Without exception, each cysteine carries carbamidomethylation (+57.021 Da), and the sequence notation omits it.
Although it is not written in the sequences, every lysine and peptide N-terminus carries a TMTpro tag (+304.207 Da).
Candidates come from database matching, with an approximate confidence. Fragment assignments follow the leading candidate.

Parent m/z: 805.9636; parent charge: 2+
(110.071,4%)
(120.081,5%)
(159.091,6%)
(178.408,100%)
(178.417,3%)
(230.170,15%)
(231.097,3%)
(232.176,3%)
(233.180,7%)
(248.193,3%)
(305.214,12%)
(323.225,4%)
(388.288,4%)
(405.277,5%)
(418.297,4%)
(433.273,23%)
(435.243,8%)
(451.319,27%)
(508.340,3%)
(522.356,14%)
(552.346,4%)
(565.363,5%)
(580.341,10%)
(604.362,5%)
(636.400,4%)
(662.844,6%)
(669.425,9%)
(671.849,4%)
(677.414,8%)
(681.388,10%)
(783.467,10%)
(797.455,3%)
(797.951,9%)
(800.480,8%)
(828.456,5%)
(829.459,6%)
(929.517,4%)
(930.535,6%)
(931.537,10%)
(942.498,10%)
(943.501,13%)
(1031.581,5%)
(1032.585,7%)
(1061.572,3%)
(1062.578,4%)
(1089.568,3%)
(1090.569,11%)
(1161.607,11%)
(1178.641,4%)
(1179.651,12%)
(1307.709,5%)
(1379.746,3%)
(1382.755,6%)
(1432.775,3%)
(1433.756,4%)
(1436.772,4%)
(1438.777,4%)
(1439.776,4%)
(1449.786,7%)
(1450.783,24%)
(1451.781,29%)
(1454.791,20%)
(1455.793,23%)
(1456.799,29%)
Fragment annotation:
m/z 451.32: y(1)
m/z 522.36: y(2)
m/z 669.43: y(3)
m/z 783.47: y(4)
m/z 930.54: y(5)
m/z 1031.58: y(6)
m/z 1178.64: y(7)
m/z 433.27: b(1)
m/z 580.34: b(2)
m/z 681.39: b(3)
m/z 828.46: b(4)
m/z 942.50: b(5)
m/z 1089.57: b(6)
m/z 405.28: a(1)
m/z 552.35: a(2)
m/z 1061.57: a(6)
m/z 797.46: p-17^2+
m/z 120.08: imm(F)
m/z 305.21: whole tag
Call: QFTFNFAK
Assignment confidence: confident
Modified residues: only the fixed ones; Molecular formula: C65[13C]14H117N13[15N]4O18; Calculated mass: 1609.9114 Da; Explained intensity: 27%; Backbone bonds with an ion: 7 of 7; Neutral mass: 1609.913 Da; Termini: one end was not made by the enzyme; Residues whose order the peaks leave open: none

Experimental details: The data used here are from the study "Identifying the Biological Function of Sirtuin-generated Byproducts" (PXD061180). In terms of species, the sample is from Homo sapiens. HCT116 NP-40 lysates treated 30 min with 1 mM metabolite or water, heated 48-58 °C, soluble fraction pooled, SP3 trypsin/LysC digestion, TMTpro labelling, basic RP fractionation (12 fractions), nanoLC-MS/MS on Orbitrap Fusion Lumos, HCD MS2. Sample details: strain: HCT116; material: cell lysate; extract: soluble fraction after 48-58 °C heat gradient; multiplexed treatments: water control, O-acetyl-ADP-ribose, ADP-ribose, nicotinamide, NAD, AMP (1 mM each). The protein sample was treated with trypsin for digestion. MS instrument: Orbitrap Fusion Lumos | fragmentation: HCD.